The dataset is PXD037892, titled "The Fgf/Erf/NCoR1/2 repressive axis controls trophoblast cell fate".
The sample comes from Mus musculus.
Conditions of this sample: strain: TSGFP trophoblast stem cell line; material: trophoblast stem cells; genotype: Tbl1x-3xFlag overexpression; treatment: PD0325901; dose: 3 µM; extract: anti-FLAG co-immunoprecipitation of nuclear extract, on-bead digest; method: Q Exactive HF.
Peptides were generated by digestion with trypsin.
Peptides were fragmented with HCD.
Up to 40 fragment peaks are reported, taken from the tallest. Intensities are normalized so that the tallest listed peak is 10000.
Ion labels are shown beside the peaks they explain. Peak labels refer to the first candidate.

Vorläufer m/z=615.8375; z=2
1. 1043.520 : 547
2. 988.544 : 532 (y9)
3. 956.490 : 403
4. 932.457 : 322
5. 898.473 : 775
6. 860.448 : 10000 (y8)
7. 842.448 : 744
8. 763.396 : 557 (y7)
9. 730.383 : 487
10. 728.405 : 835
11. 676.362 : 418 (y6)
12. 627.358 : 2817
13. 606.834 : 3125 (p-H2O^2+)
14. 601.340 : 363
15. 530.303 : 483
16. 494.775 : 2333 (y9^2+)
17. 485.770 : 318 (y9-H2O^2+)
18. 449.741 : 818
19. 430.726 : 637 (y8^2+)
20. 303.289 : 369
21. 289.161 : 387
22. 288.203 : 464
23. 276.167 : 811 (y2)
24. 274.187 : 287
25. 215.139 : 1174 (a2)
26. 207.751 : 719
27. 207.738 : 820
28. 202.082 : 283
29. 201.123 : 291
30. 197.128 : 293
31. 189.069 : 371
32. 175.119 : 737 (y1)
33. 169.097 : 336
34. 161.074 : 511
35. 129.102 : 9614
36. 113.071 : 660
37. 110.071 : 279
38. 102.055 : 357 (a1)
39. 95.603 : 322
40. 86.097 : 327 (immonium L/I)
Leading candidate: EIKPSSALETR
Conf.: 0.99
Modified residues: none; Molecular formula: C52H91N15O19; Monoisotopic mass: 1229.6616 Da; Error: -0.9 ppm; Explained intensity: 46%; Cleavages seen: 6 of 10; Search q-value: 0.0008; Protein match: Origin recognition complex subunit 1 (Orc1, Q9Z1N2); Precursor neutral mass: 1229.660 Da
Another precursor seems to contribute: GMSNNTPQLNR, charge 2, m/z 616.30; its peaks: 189.069 b2, 289.161 y2, 530.303 y4, 627.358 y5, 728.405 y6, 842.448 y7, 956.490 y8, 1043.520 y9